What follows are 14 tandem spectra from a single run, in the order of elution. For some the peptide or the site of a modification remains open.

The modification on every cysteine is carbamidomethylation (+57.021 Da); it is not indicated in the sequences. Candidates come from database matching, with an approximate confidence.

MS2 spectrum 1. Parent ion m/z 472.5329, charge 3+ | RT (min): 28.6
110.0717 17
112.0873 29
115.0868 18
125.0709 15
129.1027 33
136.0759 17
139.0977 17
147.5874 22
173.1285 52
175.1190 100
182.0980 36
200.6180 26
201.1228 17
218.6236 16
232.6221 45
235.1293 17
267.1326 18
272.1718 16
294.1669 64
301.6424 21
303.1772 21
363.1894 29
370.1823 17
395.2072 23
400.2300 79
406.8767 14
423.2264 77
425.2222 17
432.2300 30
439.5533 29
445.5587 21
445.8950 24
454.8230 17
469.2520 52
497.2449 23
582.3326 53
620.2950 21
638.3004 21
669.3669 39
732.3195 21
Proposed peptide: RHS(ph)TSSLS(ph)PQR 95%
Calculated monoisotopic mass: 1414.5756 Da
Bonds covered: 4 of 10
Protein's organism: Homo sapiens
Residues whose order the peaks leave open: R1-H2, S3-S8
Ions assigned:
110.0717  immonium H
112.0873  immonium R-NH3
147.5874  b(2)++
173.1285  internal-SL-CO
175.1190  y(1)
182.0980  b(3)-H3PO4++
200.6180  y(3)++
201.1228  internal-SL
232.6221  b(4)-H3PO4++
235.1293  y(4)-H3PO4++
294.1669  b(2)
303.1772  y(2)
363.1894  b(3)-H3PO4
400.2300  y(3)
469.2520  y(4)-H3PO4
582.3326  y(5)-H3PO4
638.3004  b(6)-H3PO4
669.3669  y(6)-H3PO4

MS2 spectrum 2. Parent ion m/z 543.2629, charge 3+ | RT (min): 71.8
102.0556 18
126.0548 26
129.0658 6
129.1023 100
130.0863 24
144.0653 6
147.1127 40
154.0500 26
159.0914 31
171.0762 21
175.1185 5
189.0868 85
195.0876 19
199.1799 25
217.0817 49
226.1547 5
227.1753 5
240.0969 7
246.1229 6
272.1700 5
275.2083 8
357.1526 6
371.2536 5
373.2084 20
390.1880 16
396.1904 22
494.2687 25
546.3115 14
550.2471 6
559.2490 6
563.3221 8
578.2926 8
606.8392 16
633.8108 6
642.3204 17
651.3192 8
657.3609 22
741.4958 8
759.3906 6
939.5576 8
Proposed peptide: SETSWES(ph)PKQIKK 98%
Calculated monoisotopic mass: 1626.7655 Da
Bonds covered: 4 of 12
Protein's organism: Homo sapiens
Residues whose order the peaks leave open: S1-E2, T3-S7, P8-I11
Ions assigned:
102.0556  immonium E
129.1023  y(1)-H2O
130.0863  y(1)-NH3
147.1127  y(1)
159.0914  immonium W
189.0868  a(2)
217.0817  b(2)
226.1547  internal-PK
275.2083  y(2)
371.2536  y(6)++
563.3221  y(9)-H3PO4++
606.8392  y(10)-H3PO4++
657.3609  y(11)-H3PO4++
741.4958  y(6)
939.5576  y(8)-H3PO4

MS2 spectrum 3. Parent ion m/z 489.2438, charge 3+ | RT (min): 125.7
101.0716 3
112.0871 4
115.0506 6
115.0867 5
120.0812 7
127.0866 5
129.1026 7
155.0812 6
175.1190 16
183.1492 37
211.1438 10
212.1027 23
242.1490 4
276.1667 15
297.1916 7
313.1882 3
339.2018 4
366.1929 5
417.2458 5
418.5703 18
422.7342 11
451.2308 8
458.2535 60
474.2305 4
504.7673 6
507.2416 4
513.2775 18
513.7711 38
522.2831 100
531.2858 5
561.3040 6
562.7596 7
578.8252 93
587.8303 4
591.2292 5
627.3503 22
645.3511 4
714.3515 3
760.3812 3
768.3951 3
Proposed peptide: GGPLQALTRES(ph)TR 80% or GGPLQALT(ph)RESTR 15%
Protein's organism: Homo sapiens
Ions assigned (first sequence):
101.0716  immonium Q
112.0871  immonium R-NH3
115.0506  b(2)
127.0866  internal-GP-CO
155.0812  internal-GP
175.1190  y(1)
183.1492  internal-PL-CO
211.1438  internal-PL
212.1027  b(3)
242.1490  internal-LQ
276.1667  y(2)
313.1882  internal-LQA
339.2018  internal-PLQ
366.1929  y(6)-H3PO4++
422.7342  y(7)-H3PO4++
451.2308  y(11)+++
458.2535  y(8)-H3PO4++
474.2305  y(4)-H3PO4
507.2416  y(8)++
522.2831  y(9)-H3PO4++
562.7596  y(9)-NH3++
578.8252  y(10)-H3PO4++
627.3503  y(11)-H3PO4++

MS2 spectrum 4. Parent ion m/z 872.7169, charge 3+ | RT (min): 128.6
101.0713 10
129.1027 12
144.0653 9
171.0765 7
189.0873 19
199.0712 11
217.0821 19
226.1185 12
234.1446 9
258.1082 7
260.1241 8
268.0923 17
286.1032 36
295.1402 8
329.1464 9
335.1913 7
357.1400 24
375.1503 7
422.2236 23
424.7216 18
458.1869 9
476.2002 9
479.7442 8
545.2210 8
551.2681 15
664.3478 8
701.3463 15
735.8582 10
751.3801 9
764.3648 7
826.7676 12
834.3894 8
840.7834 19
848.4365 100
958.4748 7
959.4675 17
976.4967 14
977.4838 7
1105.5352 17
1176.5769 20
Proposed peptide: DTSATSQSVNGS(ph)PQAEQPSLESTSK 95%
Calculated monoisotopic mass: 2615.1236 Da
Bonds covered: 14 of 24
Protein's organism: Homo sapiens
Residues whose order the peaks leave open: D1-T2, S3-A4, S6-S12, P13-Q14, S24-K25
Ions assigned:
101.0713  immonium Q
129.1027  y(1)-H2O
189.0873  a(2)
199.0712  b(2)-H2O
217.0821  b(2)
226.1185  internal-PQ
234.1446  y(2)
258.1082  internal-EQ
260.1241  internal-TSA
286.1032  b(3)-H2O
329.1464  internal-QAE
335.1913  y(3)
357.1400  b(4)-H2O
375.1503  b(4)
422.2236  y(4)
424.7216  y(8)++
458.1869  b(5)-H2O
476.2002  b(5)
479.7442  y(9)-H2O++
545.2210  b(6)-H2O
551.2681  y(5)
664.3478  y(6)
701.3463  y(13)++
735.8582  y(14)-H3PO4++
751.3801  y(7)
764.3648  y(15)-H3PO4++
848.4365  y(8)
958.4748  y(9)-H2O
959.4675  y(9)-NH3
976.4967  y(9)
1105.5352  y(10)
1176.5769  y(11)

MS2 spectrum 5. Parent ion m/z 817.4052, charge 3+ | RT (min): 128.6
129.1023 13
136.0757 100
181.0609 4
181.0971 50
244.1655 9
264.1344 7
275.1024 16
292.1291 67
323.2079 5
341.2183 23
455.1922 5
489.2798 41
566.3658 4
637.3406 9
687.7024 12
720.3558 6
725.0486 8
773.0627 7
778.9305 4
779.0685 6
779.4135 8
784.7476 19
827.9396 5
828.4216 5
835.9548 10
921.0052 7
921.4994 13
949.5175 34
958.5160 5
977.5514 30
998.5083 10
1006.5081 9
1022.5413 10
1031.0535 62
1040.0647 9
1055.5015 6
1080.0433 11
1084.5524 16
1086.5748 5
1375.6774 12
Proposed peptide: YQYGGLNSGRPVT(ph)PPRTANPPK 55% or YQYGGLNS(ph)GRPVTPPRTANPPK 35%
Protein's organism: Homo sapiens
Ions assigned (first sequence):
129.1023  y(1)-H2O
136.0757  immonium Y
244.1655  y(2)
264.1344  a(2)
275.1024  b(2)-NH3
292.1291  b(2)
323.2079  y(3)-H2O
341.2183  y(3)
455.1922  b(3)
489.2798  y(9)++
637.3406  internal-PPRTAN
778.9305  y(15)-H3PO4++
784.7476  parent-H3PO4+++
835.9548  y(16)-H3PO4++
921.0052  y(18)-H3PO4++
921.4994  y(18)-H3PO4++ isotope
949.5175  y(19)-H3PO4++
977.5514  y(9)
998.5083  y(19)++
1006.5081  b(19)-H3PO4++
1031.0535  y(20)-H3PO4++
1055.5015  b(19)++
1080.0433  y(20)++
1375.6774  b(13)-H3PO4

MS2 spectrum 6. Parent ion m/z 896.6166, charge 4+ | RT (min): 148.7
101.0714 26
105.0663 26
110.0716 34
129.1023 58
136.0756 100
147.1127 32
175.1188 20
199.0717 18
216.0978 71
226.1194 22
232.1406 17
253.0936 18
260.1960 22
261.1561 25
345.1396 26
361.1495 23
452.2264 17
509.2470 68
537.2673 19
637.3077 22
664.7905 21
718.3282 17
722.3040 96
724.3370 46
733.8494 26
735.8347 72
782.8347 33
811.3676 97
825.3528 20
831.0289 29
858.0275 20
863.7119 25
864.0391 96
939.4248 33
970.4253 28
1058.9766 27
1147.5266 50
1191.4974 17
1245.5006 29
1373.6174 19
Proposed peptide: QGGYSQSNYNS(ph)PGSGQNYSGPPSSYQSSQGGYGR 35% or QGGYS(ph)QSNYNSPGSGQNYSGPPSSYQSSQGGYGR 15% or QGGYSQS(ph)NYNSPGSGQNYSGPPSSYQSSQGGYGR 10% or QGGY(ph)SQSNYNSPGSGQNYSGPPSSYQSSQGGYGR 10%
Ions assigned (first sequence):
101.0714  a(1)
136.0756  immonium Y
175.1188  y(1)
232.1406  y(2)
452.2264  y(4)
509.2470  y(5)
637.3077  y(6)
724.3370  y(7)
735.8347  y(14)++
811.3676  y(8)
939.4248  y(9)
1373.6174  y(13)

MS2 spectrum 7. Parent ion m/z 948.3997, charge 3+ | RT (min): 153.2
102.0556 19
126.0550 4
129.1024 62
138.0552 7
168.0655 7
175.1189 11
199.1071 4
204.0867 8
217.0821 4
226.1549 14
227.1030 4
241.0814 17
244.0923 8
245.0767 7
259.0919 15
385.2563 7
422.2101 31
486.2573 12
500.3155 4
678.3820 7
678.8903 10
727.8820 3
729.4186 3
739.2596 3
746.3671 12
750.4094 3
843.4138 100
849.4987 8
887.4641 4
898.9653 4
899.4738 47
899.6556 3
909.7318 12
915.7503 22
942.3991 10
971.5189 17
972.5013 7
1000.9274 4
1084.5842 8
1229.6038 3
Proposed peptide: EDS(ph)MEDRGEEDDSLAIKPPQQMSR 80% or EDSMEDRGEEDDS(ph)LAIKPPQQMSR 5%
Ions assigned (first sequence):
102.0556  a(1)
175.1189  y(1)
217.0821  a(2)
226.1549  internal-KP
241.0814  internal-EE-H2O
245.0767  b(2)
259.0919  internal-EE
422.2101  y(7)++
486.2573  y(8)++
678.3820  y(12)++
739.2596  b(13)-H3PO4++
746.3671  y(6)
843.4138  y(7)
942.3991  parent-H2O+++
1084.5842  y(9)

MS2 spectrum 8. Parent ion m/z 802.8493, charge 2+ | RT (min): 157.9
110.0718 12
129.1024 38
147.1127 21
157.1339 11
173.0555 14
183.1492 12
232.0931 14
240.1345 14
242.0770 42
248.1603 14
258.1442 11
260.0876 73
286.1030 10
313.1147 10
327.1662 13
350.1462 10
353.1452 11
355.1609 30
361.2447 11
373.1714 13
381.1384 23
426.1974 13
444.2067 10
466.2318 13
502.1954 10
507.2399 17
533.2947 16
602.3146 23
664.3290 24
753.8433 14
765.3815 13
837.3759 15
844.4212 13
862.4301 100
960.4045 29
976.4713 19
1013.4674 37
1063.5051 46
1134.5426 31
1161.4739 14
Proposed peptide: DGSLASNPYS(ph)GDLTK 99%
Calculated monoisotopic mass: 1603.6767 Da
Bonds covered: 9 of 14
Protein's organism: Homo sapiens
Residues whose order the peaks leave open: D1-G2, S6-N7, P8-S10, G11-D12
Ions assigned:
129.1024  y(1)-H2O
147.1127  y(1)
173.0555  b(2)
232.0931  a(3)
240.1345  internal-GSL-H2O
242.0770  b(3)-H2O
248.1603  y(2)
258.1442  internal-GSL
260.0876  b(3)
355.1609  b(4)-H2O
361.2447  y(3)
373.1714  b(4)
426.1974  b(5)-H2O
444.2067  b(5)
533.2947  y(5)
602.3146  y(6)-H3PO4
765.3815  y(7)-H3PO4
862.4301  y(8)-H3PO4
960.4045  y(8)
976.4713  y(9)-H3PO4
1063.5051  y(10)-H3PO4
1134.5426  y(11)-H3PO4
1161.4739  y(10)

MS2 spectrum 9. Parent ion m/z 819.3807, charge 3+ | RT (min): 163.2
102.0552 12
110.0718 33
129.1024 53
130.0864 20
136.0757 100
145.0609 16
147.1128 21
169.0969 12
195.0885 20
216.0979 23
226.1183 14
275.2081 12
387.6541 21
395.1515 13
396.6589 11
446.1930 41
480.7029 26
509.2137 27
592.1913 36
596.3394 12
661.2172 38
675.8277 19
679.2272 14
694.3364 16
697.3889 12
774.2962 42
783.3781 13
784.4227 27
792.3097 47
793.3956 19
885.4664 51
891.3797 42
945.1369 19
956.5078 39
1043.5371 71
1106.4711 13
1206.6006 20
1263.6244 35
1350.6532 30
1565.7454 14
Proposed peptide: HGS(ph)MVSLVSGASGYSATSTSSFKK 99%
Calculated monoisotopic mass: 2455.1091 Da
Bonds covered: 16 of 23
Protein's organism: Homo sapiens
Residues whose order the peaks leave open: H1-G2, S3-V5, S9-A11, S20-F22
Ions assigned:
110.0718  immonium H
129.1024  y(1)-H2O
130.0864  y(1)-NH3
136.0757  immonium Y
145.0609  internal-SG
147.1128  y(1)
195.0885  b(2)
216.0979  internal-SGA
275.2081  y(2)
387.6541  b(7)-H2O++
395.1515  b(4)-H3PO4
396.6589  b(7)++
446.1930  b(8)++
480.7029  b(9)-H2O++
509.2137  b(10)-H2O++
592.1913  b(5)
596.3394  y(5)
661.2172  b(6)-H2O
675.8277  y(13)++
679.2272  b(6)
694.3364  b(7)-H3PO4
697.3889  y(6)
774.2962  b(7)-H2O
783.3781  y(16)++
784.4227  y(7)
792.3097  b(7)
793.3956  b(8)-H3PO4
885.4664  y(8)
891.3797  b(8)
956.5078  y(9)
1043.5371  y(10)
1106.4711  b(11)
1206.6006  y(11)
1263.6244  y(12)
1350.6532  y(13)
1565.7454  y(16)

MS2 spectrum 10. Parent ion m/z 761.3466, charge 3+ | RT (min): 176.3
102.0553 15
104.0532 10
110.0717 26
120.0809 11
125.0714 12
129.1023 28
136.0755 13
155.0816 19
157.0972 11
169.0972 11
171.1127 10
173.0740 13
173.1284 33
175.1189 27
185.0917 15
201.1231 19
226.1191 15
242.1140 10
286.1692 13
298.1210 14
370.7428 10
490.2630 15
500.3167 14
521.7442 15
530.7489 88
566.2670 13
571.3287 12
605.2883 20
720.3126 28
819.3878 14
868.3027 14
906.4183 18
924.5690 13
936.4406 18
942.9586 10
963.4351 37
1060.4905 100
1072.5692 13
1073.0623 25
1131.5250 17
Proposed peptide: SISSS(ph)NPDLAVAPGSVDDEVSR 40% or SISS(ph)SNPDLAVAPGSVDDEVSR 30% or SIS(ph)SSNPDLAVAPGSVDDEVSR 25%
Protein's organism: Homo sapiens
Ions assigned (first sequence):
102.0553  immonium E
155.0816  internal-PG
169.0972  internal-AP
171.1127  internal-AV
173.1284  a(2)
175.1189  y(1)
201.1231  b(2)
226.1191  internal-APG
242.1140  internal-PGS
490.2630  y(4)
521.7442  y(10)-H2O++
530.7489  y(10)++
566.2670  y(11)++
605.2883  y(5)
720.3126  y(6)
819.3878  y(7)
868.3027  b(8)
906.4183  y(8)
963.4351  y(9)
1060.4905  y(10)
1131.5250  y(11)

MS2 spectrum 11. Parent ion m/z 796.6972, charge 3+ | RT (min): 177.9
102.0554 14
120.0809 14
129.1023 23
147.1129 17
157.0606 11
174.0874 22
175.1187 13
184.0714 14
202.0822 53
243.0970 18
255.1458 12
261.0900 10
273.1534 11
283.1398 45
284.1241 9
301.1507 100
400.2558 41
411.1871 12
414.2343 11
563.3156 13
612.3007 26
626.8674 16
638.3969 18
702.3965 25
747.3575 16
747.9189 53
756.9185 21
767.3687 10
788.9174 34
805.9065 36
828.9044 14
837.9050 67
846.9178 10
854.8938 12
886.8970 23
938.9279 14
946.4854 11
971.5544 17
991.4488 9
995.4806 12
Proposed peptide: NSVLSDPGLDS(ph)PRTS(ph)PVIM(ox)AR 80% or NSVLSDPGLDS(ph)PRT(ph)SPVIM(ox)AR 10%
Protein's organism: Homo sapiens
Ions assigned (first sequence):
174.0874  a(2)
175.1187  y(1)
184.0714  b(2)-H2O
202.0822  b(2)
273.1534  a(3)
283.1398  b(3)-H2O
284.1241  b(3)-NH3
301.1507  b(3)
414.2343  b(4)
563.3156  y(10)-H3PO4++
612.3007  y(10)++
638.3969  y(6)-CH4SO
702.3965  y(6)
837.9050  y(15)-H3PO4++
854.8938  y(15)-CH4SO++
886.8970  y(15)++
938.9279  y(17)-H3PO4++
995.4806  y(18)-H3PO4++

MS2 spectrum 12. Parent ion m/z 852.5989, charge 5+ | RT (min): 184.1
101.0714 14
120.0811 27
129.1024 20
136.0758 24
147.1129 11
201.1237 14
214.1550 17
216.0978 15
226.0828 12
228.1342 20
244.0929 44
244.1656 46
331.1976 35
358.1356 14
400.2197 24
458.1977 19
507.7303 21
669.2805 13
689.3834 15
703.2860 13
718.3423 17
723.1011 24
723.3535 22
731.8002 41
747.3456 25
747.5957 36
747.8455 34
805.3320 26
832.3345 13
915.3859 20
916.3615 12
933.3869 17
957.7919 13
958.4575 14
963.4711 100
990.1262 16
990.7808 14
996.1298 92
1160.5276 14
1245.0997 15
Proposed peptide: NENPVDYTVQIPPSTTYAITPMKRPMEEDGEEKS(ph)PSK 80% or NENPVDYTVQIPPSTTYAIT(ph)PMKRPMEEDGEEKSPSK 5%
Protein's organism: Homo sapiens
Ions assigned (first sequence):
101.0714  immonium Q
129.1024  y(1)-H2O
136.0758  immonium Y
147.1129  y(1)
216.0978  a(2)
226.0828  b(2)-H2O
244.0929  b(2)
331.1976  y(3)
358.1356  b(3)
400.2197  y(4)-H3PO4
669.2805  b(6)
832.3345  b(7)
915.3859  b(8)-H2O
916.3615  b(8)-NH3
933.3869  b(8)
958.4575  y(9)-H3PO4
996.1298  y(26)+++
1160.5276  b(10)

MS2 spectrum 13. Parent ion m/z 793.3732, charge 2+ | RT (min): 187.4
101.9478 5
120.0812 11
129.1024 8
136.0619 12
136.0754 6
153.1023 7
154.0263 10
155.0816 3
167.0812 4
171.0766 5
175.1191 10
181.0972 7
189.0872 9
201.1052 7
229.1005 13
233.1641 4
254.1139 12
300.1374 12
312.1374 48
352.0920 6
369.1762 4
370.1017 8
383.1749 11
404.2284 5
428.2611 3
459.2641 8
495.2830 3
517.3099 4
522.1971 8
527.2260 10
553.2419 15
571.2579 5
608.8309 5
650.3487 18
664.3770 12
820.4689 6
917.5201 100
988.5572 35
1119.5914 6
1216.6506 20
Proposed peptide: STT(ph)PMAPGVFLTQR 98%
Calculated monoisotopic mass: 1584.7371 Da
Bonds covered: 10 of 13
Protein's organism: Homo sapiens
Residues whose order the peaks leave open: S1-T2, G8-V9, T12-Q13
Ions assigned:
120.0812  immonium F
155.0816  internal-PG
171.0766  b(2)-H2O
175.1191  y(1)
189.0872  b(2)
201.1052  internal-PM-CO
229.1005  internal-PM
300.1374  internal-PMA
352.0920  b(3)-H2O
369.1762  b(4)-H3PO4
370.1017  b(3)
404.2284  y(3)
459.2641  y(8)++
517.3099  y(4)
571.2579  b(6)-H3PO4
608.8309  y(11)++
650.3487  y(12)-H3PO4++
664.3770  y(5)
820.4689  y(7)
917.5201  y(8)
988.5572  y(9)
1119.5914  y(10)
1216.6506  y(11)

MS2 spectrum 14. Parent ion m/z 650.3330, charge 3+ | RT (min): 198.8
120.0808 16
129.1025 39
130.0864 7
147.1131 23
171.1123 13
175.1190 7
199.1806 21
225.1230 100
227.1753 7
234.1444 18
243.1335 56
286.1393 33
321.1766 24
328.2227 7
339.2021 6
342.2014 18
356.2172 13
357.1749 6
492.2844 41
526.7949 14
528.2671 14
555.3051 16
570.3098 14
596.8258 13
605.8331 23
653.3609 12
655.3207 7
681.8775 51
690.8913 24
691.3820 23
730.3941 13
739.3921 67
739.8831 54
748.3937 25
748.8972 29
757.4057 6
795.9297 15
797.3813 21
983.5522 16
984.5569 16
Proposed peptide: (ac)-SLLDGLASS(ph)PRAPLQSSK 98%
Calculated monoisotopic mass: 1947.9667 Da
Bonds covered: 9 of 17
Protein's organism: Homo sapiens
Residues whose order the peaks leave open: S1-L2, L6-S9, P10-L14
Ions assigned:
129.1025  y(1)-H2O
130.0864  y(1)-NH3
147.1131  y(1)
171.1123  internal-GL
199.1806  internal-LL-CO
225.1230  y(4)++
227.1753  internal-LL
234.1444  y(2)
243.1335  b(2)
286.1393  internal-LDG
321.1766  y(3)
328.2227  a(3)
339.2021  internal-PLQ
342.2014  internal-LLD
356.2172  b(3)
357.1749  internal-DGLA
492.2844  y(9)++
526.7949  y(10)-H3PO4++
528.2671  b(5)
570.3098  y(11)-H3PO4++
596.8258  b(12)-H3PO4++
605.8331  y(12)-H3PO4++
690.8913  y(14)-H3PO4++
739.8831  y(14)++
748.3937  y(15)-H3PO4++
748.8972  y(15)-H3PO4++ isotope
797.3813  y(15)++
983.5522  y(9)
984.5569  y(9) isotope

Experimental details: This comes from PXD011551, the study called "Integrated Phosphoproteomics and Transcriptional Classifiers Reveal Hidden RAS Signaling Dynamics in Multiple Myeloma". Material from Homo sapiens was analysed. Recorded for this sample: health: multiple myeloma; strain: AMO-1; extract: phosphopeptide enrichment (Fe3+-IMAC). The protein sample was treated with trypsin for digestion. Mass spectrometer Q Exactive Plus, fragmentation HCD.